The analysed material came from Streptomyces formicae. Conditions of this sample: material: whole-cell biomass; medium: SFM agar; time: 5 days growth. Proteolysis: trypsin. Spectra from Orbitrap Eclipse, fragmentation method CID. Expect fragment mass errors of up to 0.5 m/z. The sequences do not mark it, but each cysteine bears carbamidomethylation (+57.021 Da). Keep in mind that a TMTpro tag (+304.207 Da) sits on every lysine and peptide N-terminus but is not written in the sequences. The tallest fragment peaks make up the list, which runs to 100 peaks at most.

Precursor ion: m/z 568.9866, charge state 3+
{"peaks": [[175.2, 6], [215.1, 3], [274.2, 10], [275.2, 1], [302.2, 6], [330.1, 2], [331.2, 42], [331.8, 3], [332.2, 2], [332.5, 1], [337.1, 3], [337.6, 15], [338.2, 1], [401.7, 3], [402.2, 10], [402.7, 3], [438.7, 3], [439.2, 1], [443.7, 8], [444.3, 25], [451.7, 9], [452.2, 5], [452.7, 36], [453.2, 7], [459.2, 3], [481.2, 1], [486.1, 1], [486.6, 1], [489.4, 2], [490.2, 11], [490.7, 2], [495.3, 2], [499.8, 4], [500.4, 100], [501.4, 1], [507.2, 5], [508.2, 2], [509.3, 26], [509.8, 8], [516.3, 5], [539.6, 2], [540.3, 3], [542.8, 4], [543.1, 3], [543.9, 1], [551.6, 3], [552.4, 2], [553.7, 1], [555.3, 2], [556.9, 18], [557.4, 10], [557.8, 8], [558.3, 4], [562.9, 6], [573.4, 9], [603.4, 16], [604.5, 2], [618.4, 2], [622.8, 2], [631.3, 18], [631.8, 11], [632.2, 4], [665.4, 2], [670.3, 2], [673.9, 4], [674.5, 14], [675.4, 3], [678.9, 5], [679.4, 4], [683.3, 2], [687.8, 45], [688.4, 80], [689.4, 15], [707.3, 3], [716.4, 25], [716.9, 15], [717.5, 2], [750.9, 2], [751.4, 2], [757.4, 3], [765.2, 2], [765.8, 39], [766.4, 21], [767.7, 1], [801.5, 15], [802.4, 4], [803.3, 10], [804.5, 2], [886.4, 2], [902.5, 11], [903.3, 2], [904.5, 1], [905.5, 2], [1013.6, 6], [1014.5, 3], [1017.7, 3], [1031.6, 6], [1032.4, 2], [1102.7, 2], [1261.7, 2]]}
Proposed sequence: GQLAETLDEIGVR 0.99
Elemental formula: C67[13C]7H126N18[15N]2O25 | Mass error: +0.1 ppm | Bonds covered: 11 of 12 | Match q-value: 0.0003 | Protein's organism: Streptomyces formicae | Order not shown by the fragments: G1-Q2
Fragment annotation:
m/z 175.2: y1
m/z 274.2: y2
m/z 331.2: y3
m/z 402.2: b5++
m/z 444.3: y4
m/z 451.7: y8++
m/z 452.7: b6++
m/z 490.2: b2
m/z 500.4: b7-H2O++
m/z 509.3: b7++
m/z 516.3: y9++
m/z 542.8: y10-H2O++
m/z 573.4: y5
m/z 603.4: b3
m/z 604.5: b3 M+1
m/z 631.3: b9++
m/z 674.5: b4
m/z 675.4: b4 M+1
m/z 678.9: b10-H2O++
m/z 687.8: b10++
m/z 688.4: y6
m/z 689.4: y6 M+1
m/z 716.4: b11++
m/z 765.8: b12++
m/z 801.5: y7
m/z 802.4: y7 M+1
m/z 803.3: b5
m/z 804.5: b5 M+1
m/z 902.5: y8
m/z 903.3: y8 M+1
m/z 1017.7: b7
m/z 1031.6: y9
m/z 1032.4: y9 M+1
m/z 1261.7: b9